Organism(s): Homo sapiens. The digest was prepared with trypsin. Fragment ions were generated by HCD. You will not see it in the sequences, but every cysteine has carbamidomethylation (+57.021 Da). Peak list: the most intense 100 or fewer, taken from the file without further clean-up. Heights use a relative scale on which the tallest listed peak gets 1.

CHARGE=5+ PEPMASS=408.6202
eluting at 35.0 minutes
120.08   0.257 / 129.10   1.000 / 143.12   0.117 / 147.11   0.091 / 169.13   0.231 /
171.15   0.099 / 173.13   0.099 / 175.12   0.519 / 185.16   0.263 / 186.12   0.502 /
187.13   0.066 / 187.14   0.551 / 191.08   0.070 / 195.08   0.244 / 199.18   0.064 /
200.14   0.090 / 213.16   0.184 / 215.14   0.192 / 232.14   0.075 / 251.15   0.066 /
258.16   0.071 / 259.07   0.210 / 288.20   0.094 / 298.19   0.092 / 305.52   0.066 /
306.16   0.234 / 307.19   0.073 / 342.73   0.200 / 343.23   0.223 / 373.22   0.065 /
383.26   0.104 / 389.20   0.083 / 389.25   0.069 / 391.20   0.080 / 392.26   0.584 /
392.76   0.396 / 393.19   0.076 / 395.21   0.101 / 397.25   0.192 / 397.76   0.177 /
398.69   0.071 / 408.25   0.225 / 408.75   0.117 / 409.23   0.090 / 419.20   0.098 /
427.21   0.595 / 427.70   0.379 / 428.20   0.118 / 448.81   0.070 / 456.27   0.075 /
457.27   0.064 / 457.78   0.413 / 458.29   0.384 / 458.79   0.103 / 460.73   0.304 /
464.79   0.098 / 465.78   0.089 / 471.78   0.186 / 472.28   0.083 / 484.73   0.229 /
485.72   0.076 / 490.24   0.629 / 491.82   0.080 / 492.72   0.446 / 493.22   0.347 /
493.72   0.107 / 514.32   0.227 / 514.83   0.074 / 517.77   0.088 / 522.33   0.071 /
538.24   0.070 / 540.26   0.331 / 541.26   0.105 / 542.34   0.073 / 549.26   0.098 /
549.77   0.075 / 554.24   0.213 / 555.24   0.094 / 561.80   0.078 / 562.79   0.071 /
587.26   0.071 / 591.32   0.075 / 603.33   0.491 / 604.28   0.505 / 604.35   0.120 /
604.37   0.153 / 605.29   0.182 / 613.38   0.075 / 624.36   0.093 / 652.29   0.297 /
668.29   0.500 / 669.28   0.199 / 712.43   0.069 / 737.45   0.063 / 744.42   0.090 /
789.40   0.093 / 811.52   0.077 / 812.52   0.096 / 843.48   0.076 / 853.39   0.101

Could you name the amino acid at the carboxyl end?
Arginine, R.

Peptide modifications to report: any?
Yes, the peptide carries oxidation on M16.

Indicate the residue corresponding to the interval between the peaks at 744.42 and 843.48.
It works out to 99.06, which fits valine (V) (residue mass 99.07).

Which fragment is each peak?
175.12,y1
191.08,a2
306.16,y2
389.20,y3-CH4SO
395.21,y7-CH4SO²⁺
398.69,y6²⁺
427.21,y7²⁺
427.70,y7²⁺+i
428.20,y7²⁺+2i
460.73,y8-CH4SO²⁺
471.78,b9²⁺
472.28,b9²⁺+i
490.24,y4-CH4SO
492.72,y8²⁺
493.22,y8²⁺+i
493.72,y8²⁺+2i
540.26,y9-H2O²⁺
549.26,y9²⁺
549.77,y9²⁺+i
554.24,y4
555.24,y4+i
668.29,y5
744.42,b7
789.40,y7-CH4SO
843.48,b8
853.39,y7

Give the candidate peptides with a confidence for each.
MSLRGKAVVLMGKNTM[Oxidation]MR - high, 85% or MSLRGKAVVLMGKNTMM[Oxidation]R - very low, 10%

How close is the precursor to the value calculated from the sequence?
Referenced to the computed m/z of 408.6207, the error is -1.3 ppm.

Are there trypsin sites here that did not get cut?
3, located after R4, K6 and K13.